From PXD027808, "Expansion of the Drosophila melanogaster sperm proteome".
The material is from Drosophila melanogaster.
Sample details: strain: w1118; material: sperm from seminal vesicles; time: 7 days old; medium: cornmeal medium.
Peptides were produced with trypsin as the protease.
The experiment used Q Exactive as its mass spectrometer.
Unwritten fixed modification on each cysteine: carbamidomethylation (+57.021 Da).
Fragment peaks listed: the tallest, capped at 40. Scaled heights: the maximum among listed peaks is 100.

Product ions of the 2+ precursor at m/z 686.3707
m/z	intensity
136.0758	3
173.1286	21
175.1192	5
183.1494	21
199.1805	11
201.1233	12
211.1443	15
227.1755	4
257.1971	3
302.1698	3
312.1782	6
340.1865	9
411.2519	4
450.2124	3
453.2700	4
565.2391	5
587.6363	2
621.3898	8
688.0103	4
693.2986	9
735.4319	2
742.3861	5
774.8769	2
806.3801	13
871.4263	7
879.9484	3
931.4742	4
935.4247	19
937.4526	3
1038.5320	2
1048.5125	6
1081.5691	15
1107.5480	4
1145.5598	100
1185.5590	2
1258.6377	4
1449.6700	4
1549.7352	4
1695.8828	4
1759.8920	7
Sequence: ILPLELQDM[Oxidation]QR
Confidence: 99%
Alternatives: nothing close
Molecular formula: C59H102N16O19S
Error: +3.0 ppm
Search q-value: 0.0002
Assigned peaks: 175.1192 = y1+ +R, 450.2124 = y3+ +M[Oxidation]Q, 565.2391 = y4+ +D, 693.2986 = y5+ +Q, 806.3801 = y6+ +L, 935.4247 = y7+ +E, 1048.5125 = y8+ +L, 1145.5598 = y9+ +P, 1258.6377 = y10+ +L, 227.1755 = b2+ +IL, 742.3861 = y6-CH4SO+, 871.4263 = y7-CH4SO+, 1081.5691 = y9-CH4SO+, 199.1805 = a2+, 183.1494 = int. LP-CO, 211.1443 = int. LP, 340.1865 = int. PLE, 453.2700 = int. LPLE